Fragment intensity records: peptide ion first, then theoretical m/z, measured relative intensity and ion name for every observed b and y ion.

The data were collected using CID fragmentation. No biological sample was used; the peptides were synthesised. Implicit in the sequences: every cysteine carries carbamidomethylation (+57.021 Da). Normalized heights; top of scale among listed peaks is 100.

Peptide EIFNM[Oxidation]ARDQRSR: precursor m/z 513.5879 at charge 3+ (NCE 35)
273.659 100 y4++
390.202 3 b3
409.223 3 y6++
497.227 7 b8++
504.245 21 b4
575.281 3 y9++
648.815 17 y10++
682.822 3 b11++
993.446 17 b8

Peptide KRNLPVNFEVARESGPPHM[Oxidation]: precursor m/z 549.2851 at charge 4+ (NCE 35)
166.053 9 y1
249.112 4 y4++
256.669 2 b4++
277.623 4 y5++
303.112 4 y2
305.195 7 b5++
354.729 39 b6++
399.246 4 b3
400.165 5 y3
411.751 16 b7++
458.215 7 y12+++
463.711 4 y8++
475.609 7 b12+++
485.285 36 b8++
496.230 7 y13+++
497.218 18 y4
499.230 16 y9++
512.330 27 b4
518.623 9 b13+++
529.252 21 y14+++
554.239 4 y5
561.603 11 y15+++
566.641 52 b15+++
599.341 34 b10++
609.383 5 b5
613.285 84 y11++
631.343 11 b17+++
634.859 4 b11++
637.312 4 y17+++
641.271 5 y6
677.029 30 b18+++
686.819 95 y12++
689.346 5 y18+++
708.452 18 b6
712.910 9 b12++
743.841 100 y13++
770.314 4 y7
777.431 4 b13++
793.375 12 y14++
820.947 7 b14++
822.494 7 b7
841.901 7 y15++
849.458 38 b15++
897.984 5 b16++

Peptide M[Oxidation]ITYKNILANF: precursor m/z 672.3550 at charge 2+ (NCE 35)
261.127 7 b2
280.129 18 y2
351.166 10 y3
362.174 5 b3
440.733 1 b7++
464.250 9 y4
497.276 9 b8++
525.238 3 b4
532.794 19 b9++
577.334 2 y5
589.816 100 b10++
598.837 8 y10++
653.333 3 b5
691.377 3 y6
767.376 3 b6
819.472 5 y7
880.460 22 b7
982.536 8 y8
993.544 48 b8
1064.581 56 b9
1083.583 16 y9
1178.624 1 b10
1196.667 1 y10

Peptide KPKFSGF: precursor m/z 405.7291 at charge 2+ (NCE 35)
166.086 15 y1
223.108 7 y2
226.155 10 b2
310.140 3 y3
323.190 5 b6++
341.682 8 y6++
354.250 2 b3
457.208 3 y4
501.318 3 b4
585.303 11 y5
588.350 5 b5
645.372 10 b6
682.356 100 y6

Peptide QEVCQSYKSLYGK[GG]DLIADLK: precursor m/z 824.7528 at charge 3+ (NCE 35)
258.108 5 b2
260.197 36 y2
280.176 3 y5++
357.177 11 b3
375.224 17 y3
394.232 3 y7++
446.261 37 y4
512.232 4 b8++
515.301 12 y8++
517.208 7 b4
543.811 24 y9++
555.748 6 b9++
559.345 29 y5
612.290 8 b10++
625.343 66 y10++
645.266 11 b5
672.429 37 y6
681.885 21 y11++
693.822 21 b11++
722.332 9 b12++
725.401 21 y12++
732.298 22 b6
787.456 73 y7
789.448 30 y13++
843.401 16 b13++
870.980 21 y14++
895.361 29 b7
900.915 11 b14++
914.496 41 y15++
957.457 10 b15++
978.525 31 y16++
1013.999 53 b16++
1023.456 10 b8
1029.594 19 y8
1049.517 24 b17++
1058.541 100 y17++
1086.615 62 y9
1107.031 26 b18++
1108.075 71 y18++
1110.488 8 b9
1163.573 19 b19++
1172.596 13 y19++
1223.573 9 b10
1249.679 37 y10
1362.763 4 y11
1386.636 7 b11
1443.657 2 b12
1449.795 6 y12

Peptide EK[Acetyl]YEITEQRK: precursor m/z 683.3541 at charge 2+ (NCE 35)
300.155 16 b2
303.214 7 y2
353.176 3 b5++
387.727 5 y6++
431.272 26 y3
452.248 5 y7++
463.219 11 b3
468.221 2 b7++
532.251 5 b8++
533.780 17 y8++
560.315 23 y4
592.261 10 b4
610.301 17 b9++
618.833 36 y9++
661.363 100 y5
705.345 4 b5
774.447 40 y6
806.393 4 b6
903.489 39 y7
935.436 4 b7
1063.494 5 b8
1066.553 60 y8
1219.595 15 b9
1236.658 2 y9

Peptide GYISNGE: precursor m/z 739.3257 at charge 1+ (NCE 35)
221.092 2 b2
319.125 28 y3
334.176 60 b3
406.157 81 y4
421.208 44 b4
519.241 100 y5
535.251 47 b5
592.273 100 b6

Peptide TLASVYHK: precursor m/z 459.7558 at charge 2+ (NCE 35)
147.113 3 y1
215.139 28 b2
284.172 2 y2
286.176 7 b3
352.690 17 y6++
373.208 3 b4
409.232 9 y7++
447.235 10 y3
546.303 6 y4
633.336 21 y5
704.373 100 y6
772.399 7 b7

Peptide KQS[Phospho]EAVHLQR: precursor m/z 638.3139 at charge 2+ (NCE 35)
257.161 10 b2
303.178 9 y2
326.698 3 y5++
416.262 20 y3
424.159 2 b3
426.738 1 y7++
510.237 3 y8++
551.258 7 b9++
553.320 54 y4
574.266 100 y9++
624.239 4 b5
652.389 17 y5
723.307 36 b6
852.469 25 y7
860.366 7 b7
973.450 5 b8
1019.467 10 y8
1101.509 5 b9

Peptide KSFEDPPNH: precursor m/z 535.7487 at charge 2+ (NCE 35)
156.077 1 y1
270.120 2 y2
367.172 1 y3
464.225 100 y4
492.245 3 b4
579.252 3 y5
607.272 85 b5
855.363 2 y7
915.421 6 b8
942.395 8 y8

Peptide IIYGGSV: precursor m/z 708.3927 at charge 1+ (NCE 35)
227.175 6 b2
262.140 2 y3
319.161 3 y4
390.239 9 b3
447.260 7 b4
482.225 100 y5
504.282 17 b5
591.314 37 b6
595.309 3 y6

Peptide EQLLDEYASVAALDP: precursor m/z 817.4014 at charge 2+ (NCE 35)
371.193 13 b3
486.256 13 y5
585.324 7 y6
599.304 13 b5
672.356 13 y7
728.346 27 b6
743.393 100 y8
962.447 20 b8
1035.499 13 y10
1148.547 40 b10
1219.584 20 b11
1290.621 7 b12
1403.705 47 b13
1518.732 33 b14

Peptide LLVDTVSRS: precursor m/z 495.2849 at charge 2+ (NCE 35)
227.175 41 b2
262.151 4 y2
326.244 11 b3
349.183 18 y3
382.201 6 y7++
438.743 5 y8++
441.271 9 b4
442.764 71 b8++
448.251 13 y4
542.318 7 b5
549.299 13 y5
641.387 11 b6
664.326 45 y6
728.419 3 b7
763.394 100 y7
876.479 3 y8
884.520 3 b8

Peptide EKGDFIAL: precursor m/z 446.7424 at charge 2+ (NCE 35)
132.102 26 y1
203.139 100 y2
315.166 6 b3
316.223 12 y3
345.676 2 b6++
381.195 21 b7++
382.221 6 y7++
430.193 6 b4
463.292 5 y4
577.262 4 b5
635.340 4 y6
690.346 46 b6
761.383 72 b7